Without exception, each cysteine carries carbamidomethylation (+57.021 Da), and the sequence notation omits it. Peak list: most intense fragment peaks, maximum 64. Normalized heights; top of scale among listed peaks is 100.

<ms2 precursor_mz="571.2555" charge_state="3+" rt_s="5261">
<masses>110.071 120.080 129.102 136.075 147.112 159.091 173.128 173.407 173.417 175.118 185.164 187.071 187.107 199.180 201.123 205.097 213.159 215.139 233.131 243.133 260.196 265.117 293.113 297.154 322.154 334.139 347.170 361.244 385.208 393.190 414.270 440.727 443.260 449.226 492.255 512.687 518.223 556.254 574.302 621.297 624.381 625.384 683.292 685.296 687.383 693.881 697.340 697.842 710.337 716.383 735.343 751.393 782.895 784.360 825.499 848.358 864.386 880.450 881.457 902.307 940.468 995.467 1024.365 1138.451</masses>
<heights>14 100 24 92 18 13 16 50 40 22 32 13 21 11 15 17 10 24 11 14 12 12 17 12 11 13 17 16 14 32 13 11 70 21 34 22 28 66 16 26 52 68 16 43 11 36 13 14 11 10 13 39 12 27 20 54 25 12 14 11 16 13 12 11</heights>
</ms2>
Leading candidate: FAQPGSFEYEYAM(+15.99)R, 99%
Monoisotopic mass: 1710.7348 Da
Explained intensity: 39%
Protein's organism: Homo sapiens
Peak labels: immonium F at 120.08, immonium Y at 136.08, y1 at 175.12, int. AQP at 297.15, y2 at 322.15, b3 at 347.17, y3 at 393.19, y4-CH4SO at 492.26, int. PGSFE at 518.22, y4 at 556.25, y5-CH4SO at 621.30, y11²⁺ at 683.29, y5 at 685.30, b7 at 735.34, y6-CH4SO at 784.36, y6 at 848.36, b8 at 864.39

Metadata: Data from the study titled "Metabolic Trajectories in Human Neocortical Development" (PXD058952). Origin (species): Homo sapiens. Peptides were generated by digestion with trypsin. Data were collected with HCD fragmentation on Orbitrap Fusion.